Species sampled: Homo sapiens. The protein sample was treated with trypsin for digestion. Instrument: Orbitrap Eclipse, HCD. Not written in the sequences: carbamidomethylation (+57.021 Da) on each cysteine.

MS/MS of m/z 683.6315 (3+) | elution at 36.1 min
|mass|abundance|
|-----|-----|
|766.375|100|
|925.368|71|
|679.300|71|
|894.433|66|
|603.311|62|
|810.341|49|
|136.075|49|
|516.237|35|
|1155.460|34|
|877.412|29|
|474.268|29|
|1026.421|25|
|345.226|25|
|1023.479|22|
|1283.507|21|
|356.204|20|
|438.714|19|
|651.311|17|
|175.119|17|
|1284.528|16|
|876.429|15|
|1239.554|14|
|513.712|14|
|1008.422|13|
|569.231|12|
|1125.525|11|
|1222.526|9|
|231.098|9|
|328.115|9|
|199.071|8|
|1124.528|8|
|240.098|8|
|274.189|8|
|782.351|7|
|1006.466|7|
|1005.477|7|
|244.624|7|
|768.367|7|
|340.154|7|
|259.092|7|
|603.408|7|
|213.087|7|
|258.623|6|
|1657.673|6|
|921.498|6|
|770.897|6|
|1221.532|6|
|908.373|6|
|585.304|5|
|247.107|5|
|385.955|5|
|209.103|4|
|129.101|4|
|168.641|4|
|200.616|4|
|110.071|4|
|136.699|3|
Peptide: RAQCYMDTEQYEEAVR
Chance of being right: 99%
Molecular formula: C84H129N25O31S2
Theoretical neutral mass: 2047.8728 Da
Share of listed intensity explained: 85%
Cleavages seen: 13 of 15
Protein: DnaJ homolog subfamily C member 7 (DNAJC7, Q99615)
Protein positions: 334-349
Taxon: Homo sapiens
Precursor neutral mass: 2047.873 Da
Order taken from the database: R1-Q3
Fragment ions:
m/z 136.075: imm(Y)
m/z 175.119: y(1)
m/z 213.087: TE-H2O internal
m/z 231.098: TE internal
m/z 258.623: b(4)++
m/z 259.092: EE internal
m/z 274.189: y(2)
m/z 340.154: b(5)++
m/z 345.226: y(3)
m/z 356.204: b(3)
m/z 438.714: y(7)-H2O++
m/z 474.268: y(4)
m/z 513.712: b(8)++
m/z 516.237: b(4)
m/z 569.231: b(9)-H2O++
m/z 585.304: y(5)-H2O
m/z 603.311: y(5)
m/z 679.300: b(5)
m/z 766.375: y(6)
m/z 782.351: a(6)
m/z 810.341: b(6)
m/z 876.429: y(7)-H2O
m/z 877.412: y(7)-NH3
m/z 894.433: y(7)
m/z 925.368: b(7)
m/z 1023.479: y(8)
m/z 1026.421: b(8)
m/z 1124.528: y(9)
m/z 1125.525: y(9) isotope
m/z 1155.460: b(9)
m/z 1221.532: y(10)-H2O
m/z 1222.526: y(10)-NH3
m/z 1239.554: y(10)
m/z 1283.507: b(10)